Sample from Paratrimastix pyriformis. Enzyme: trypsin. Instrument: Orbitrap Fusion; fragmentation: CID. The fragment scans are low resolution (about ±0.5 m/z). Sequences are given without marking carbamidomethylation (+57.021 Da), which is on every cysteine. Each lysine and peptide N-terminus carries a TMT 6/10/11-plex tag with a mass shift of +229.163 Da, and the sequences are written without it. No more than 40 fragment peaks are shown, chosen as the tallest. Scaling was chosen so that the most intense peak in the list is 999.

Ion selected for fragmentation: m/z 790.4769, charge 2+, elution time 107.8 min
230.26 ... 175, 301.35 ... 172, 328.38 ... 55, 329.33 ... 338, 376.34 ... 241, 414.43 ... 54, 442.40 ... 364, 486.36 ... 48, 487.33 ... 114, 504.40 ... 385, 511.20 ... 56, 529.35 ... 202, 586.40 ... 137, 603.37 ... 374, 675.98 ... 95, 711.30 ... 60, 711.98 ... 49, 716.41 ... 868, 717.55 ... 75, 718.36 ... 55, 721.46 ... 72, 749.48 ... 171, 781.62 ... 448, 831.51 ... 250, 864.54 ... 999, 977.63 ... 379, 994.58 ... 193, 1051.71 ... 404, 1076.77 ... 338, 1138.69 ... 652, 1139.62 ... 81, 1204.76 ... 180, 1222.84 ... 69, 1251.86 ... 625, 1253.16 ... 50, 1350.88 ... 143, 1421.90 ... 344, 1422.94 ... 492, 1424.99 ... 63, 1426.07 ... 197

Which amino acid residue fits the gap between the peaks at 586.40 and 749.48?
Difference 163.08, in line with tyrosine (Y) (residue mass 163.06).

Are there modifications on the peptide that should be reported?
The answer is no.

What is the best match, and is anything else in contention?
VLSGYDIVQK, probability 0.99

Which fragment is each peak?
864.54  b6
716.41  y4
1138.69  y8
1251.86  y9
781.62  parent-H2O 2+
1051.71  y7
504.40  y2
977.63  b7
603.37  y3
442.40  b2
329.33  b1
1076.77  b8
831.51  y5
376.34  y1
529.35  b3
994.58  y6
1204.76  b9
301.35  a1
749.48  b5
586.40  b4
487.33  y2-NH3
1139.62  y8 13C
717.55  y4 13C
721.46  a5
414.43  a2
486.36  y2-H2O

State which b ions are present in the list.
b1, b2, b3, b4, b5, b6, b7, b8 and b9.

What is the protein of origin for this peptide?
Peptidyl-prolyl cis-trans isomerase (PAPYR_2271, A0ABQ8US09), residues 177 to 186.

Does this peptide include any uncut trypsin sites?
Missed sites: 0.

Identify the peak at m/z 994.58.
m/z 994.58: y6, the last 6 residues (YDIVQK), charge 1+.